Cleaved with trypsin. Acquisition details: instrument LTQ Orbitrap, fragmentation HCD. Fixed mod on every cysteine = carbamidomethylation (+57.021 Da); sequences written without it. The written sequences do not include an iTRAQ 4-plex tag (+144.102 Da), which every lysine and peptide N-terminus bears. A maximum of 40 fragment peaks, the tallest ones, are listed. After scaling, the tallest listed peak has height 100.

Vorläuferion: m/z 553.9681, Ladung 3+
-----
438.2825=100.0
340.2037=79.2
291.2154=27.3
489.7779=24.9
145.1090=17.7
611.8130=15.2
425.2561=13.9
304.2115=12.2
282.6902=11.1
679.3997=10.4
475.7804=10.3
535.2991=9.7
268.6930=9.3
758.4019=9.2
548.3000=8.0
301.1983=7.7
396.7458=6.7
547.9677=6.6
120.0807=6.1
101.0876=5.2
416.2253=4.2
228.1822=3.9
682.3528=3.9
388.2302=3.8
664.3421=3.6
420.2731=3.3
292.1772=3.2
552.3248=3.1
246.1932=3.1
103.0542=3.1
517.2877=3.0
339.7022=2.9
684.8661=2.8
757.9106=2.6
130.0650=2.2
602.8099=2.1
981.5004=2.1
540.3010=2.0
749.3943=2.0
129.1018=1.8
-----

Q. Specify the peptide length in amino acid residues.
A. Peptide length = 10 residues.

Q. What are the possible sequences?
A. FKDLGEEN(deam)FK - 0.90

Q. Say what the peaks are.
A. 120.0807: Imm-F | 145.1090: whole tag | 282.6902: b(2)^2+ | 291.2154: y(1) | 292.1772: b(1) | 340.2037: b(3)^2+ | 388.2302: b(4)-NH3^2+ | 396.7458: b(4)^2+ | 420.2731: y(2)-H2O | 425.2561: b(5)^2+ | 438.2825: y(2) | 489.7779: b(6)^2+ | 535.2991: y(3)-H2O | 547.9677: prec-H2O^3+ | 548.3000: prec-H2O^3+ isotope | 602.8099: b(8)-H2O^2+ | 611.8130: b(8)^2+ | 664.3421: y(4)-H2O | 679.3997: b(3) | 682.3528: y(4) | 684.8661: y(9)^2+ | 981.5004: y(7)

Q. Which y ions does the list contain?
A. y1, y2, y4, y7 and y9.

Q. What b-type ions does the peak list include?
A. b1, b2, b3, b4, b5, b6 and b8.

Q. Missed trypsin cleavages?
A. 1: after K2.